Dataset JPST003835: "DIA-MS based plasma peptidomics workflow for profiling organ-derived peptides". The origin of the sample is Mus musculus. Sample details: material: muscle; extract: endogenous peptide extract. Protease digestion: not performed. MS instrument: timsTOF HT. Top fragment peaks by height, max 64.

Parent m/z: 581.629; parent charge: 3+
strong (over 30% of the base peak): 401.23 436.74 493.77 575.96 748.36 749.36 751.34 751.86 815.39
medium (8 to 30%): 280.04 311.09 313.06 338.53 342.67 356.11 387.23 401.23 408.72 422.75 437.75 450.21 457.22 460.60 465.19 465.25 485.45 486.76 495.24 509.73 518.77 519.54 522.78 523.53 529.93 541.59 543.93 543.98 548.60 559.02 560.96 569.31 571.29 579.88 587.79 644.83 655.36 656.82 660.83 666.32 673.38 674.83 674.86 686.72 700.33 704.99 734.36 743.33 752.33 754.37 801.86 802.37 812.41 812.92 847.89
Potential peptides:
* LKMRGSQAGGGMSSFKT [high]
Modifications: none
Molecular formula: C72H123N23O23S2
Intensity explained: 31%
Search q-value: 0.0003
Source protein: Seminal vesicle secretory protein 5 (Svs5, P30933)
Protein positions: 98-114
Neutral mass: 1741.865 Da
Assignments: b7++ 401.23 | b8++ 436.74 | b9++ 465.25 | b10++ 493.77 | y16+++ 543.93 | b12++ 587.79 | b6-H2O 655.36 | b14-NH3++ 666.32 | b6 673.38 | b14++ 674.83 | y6 700.33 | b15++ 748.36 | y15++ 751.34 | b16++ 812.41 | y16++ 815.39